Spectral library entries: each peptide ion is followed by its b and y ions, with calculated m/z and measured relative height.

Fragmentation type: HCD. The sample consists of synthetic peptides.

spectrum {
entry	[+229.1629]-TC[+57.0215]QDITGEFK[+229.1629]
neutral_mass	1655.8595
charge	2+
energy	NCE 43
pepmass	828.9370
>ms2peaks
331.2179 | 29 = b_1,
376.2757 | 33 = y_1,
491.2485 | 18 = b_2,
523.3442 | 31 = y_2,
619.3071 | 13 = b_3,
652.3867 | 5 = y_3,
709.4082 | 18 = y_4,
734.3340 | 100 = b_4,
810.4559 | 17 = y_5,
847.4181 | 12 = b_5,
923.5400 | 10 = y_6,
948.4658 | 7 = b_6,
1005.4872 | 6 = b_7,
1038.5669 | 4 = y_7,
1134.5299 | 8 = b_8,
1281.5983 | 1 = b_9,
1326.6561 | 2 = y_9
}

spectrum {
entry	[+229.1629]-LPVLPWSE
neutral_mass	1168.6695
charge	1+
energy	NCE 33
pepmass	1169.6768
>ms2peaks
343.2543 | 77 = b_1,
421.1718 | 4 = y_3,
440.3070 | 12 = b_2,
518.2245 | 43 = y_4,
539.3754 | 72 = b_3,
631.3086 | 11 = y_5,
652.4595 | 100 = b_4,
749.5123 | 1 = b_5,
827.4298 | 12 = y_7,
935.5916 | 5 = b_6,
1022.6236 | 3 = b_7
}

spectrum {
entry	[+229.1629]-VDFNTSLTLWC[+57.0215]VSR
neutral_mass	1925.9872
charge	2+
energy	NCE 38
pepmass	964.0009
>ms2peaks
175.1190 | 36 = y_1,
262.1510 | 9 = y_2,
329.2386 | 37 = b_1,
361.2194 | 10 = y_3,
444.2656 | 100 = b_2,
521.2501 | 9 = y_4,
591.3340 | 10 = b_3,
705.3769 | 21 = b_4,
707.3293 | 16 = y_5,
806.4246 | 12 = b_5,
820.4134 | 9 = y_6,
893.4566 | 19 = b_6,
921.4611 | 12 = y_7,
1006.5406 | 12 = b_7,
1034.5452 | 7 = y_8,
1107.5884 | 16 = b_8,
1121.5771 | 12 = y_9,
1220.6724 | 10 = b_9,
1222.6249 | 9 = y_10,
1336.6678 | 12 = y_11,
1483.7362 | 24 = y_12,
1598.7632 | 12 = y_13,
1752.8828 | 3 = b_13
}

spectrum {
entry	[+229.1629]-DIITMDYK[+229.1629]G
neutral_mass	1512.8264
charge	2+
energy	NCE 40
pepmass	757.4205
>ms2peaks
345.1971 | 100 = b_1,
433.2972 | 15 = y_2,
458.2812 | 49 = b_2,
571.3653 | 23 = b_3,
596.3605 | 33 = y_3,
672.4130 | 12 = b_4,
711.3875 | 7 = y_4,
803.4534 | 3 = b_5,
842.4280 | 5 = y_5,
918.4804 | 16 = b_6,
943.4756 | 8 = y_6,
1056.5597 | 3 = y_7,
1081.5437 | 1 = b_7,
1169.6438 | 2 = y_8
}

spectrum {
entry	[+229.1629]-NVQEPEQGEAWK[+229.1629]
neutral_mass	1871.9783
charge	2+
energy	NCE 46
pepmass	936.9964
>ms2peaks
344.2131 | 100 = b_1,
376.2757 | 28 = y_1,
443.2816 | 44 = b_2,
562.3550 | 16 = y_2,
571.3401 | 37 = b_3,
633.3922 | 10 = y_3,
700.3827 | 16 = b_4,
762.4348 | 2 = y_4,
797.4355 | 1 = b_5,
819.4562 | 5 = y_5,
926.4781 | 2 = b_6,
947.5148 | 1 = y_6,
1173.6101 | 2 = y_8
}